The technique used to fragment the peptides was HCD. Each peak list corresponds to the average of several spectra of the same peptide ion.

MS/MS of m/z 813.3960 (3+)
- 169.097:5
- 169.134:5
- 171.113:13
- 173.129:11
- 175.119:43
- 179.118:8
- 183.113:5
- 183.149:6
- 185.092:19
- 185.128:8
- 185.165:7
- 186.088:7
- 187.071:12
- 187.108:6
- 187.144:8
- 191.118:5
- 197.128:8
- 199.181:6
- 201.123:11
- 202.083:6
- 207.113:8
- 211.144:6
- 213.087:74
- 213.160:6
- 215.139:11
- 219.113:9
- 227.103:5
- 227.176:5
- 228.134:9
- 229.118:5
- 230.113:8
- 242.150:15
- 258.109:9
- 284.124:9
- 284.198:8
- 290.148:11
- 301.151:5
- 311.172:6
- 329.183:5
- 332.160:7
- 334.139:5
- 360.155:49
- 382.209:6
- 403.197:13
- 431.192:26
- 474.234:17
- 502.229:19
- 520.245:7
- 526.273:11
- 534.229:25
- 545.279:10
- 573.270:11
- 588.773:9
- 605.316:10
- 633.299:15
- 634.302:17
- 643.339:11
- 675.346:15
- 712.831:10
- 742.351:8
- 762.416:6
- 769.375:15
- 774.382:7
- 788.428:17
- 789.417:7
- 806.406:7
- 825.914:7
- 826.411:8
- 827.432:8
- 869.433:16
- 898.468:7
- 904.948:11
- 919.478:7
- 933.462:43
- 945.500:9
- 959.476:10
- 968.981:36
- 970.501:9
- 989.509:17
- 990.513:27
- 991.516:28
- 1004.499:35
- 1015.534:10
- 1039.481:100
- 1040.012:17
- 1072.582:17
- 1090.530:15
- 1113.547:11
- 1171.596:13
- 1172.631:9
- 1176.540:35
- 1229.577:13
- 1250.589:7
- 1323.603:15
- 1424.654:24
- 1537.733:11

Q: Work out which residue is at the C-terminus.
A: Arginine, written R.

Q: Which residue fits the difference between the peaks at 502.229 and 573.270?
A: The distance between the peaks is 71.041, which fits the residue mass of alanine (A), 71.037.

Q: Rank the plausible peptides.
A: {"PDFAAAGASIITFHPEASEHVDR": 0.99}

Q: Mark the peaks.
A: 173.129 SI-CO internal, 175.119 y1, 183.113 SI-H2O internal, 185.092 a2, 187.144 IT-CO internal, 191.118 FA-CO internal, 197.128 IT-H2O internal, 199.181 II-CO internal, 201.123 SI internal, 213.087 b2, 215.139 IT internal, 219.113 FA internal, 227.103 PE internal, 227.176 II internal, 290.148 y2, 329.183 GASI internal, 332.160 a3, 334.139 DFA internal, 360.155 b3, 403.197 a4, 431.192 b4, 474.234 a5, 502.229 b5, 520.245 y9++, 526.273 y4, 545.279 a6, 573.270 b6, 588.773 y10++, 712.831 y12++, 742.351 y6, 769.375 y13++, 825.914 y14++, 826.411 y14++ isotope, 869.433 y15++, 904.948 y16++, 933.462 y17++, 968.981 y18++, 1004.499 y19++, 1039.481 y9, 1040.012 y20++, 1113.547 y21++, 1176.540 y10, 1323.603 y11, 1424.654 y12, 1537.733 y13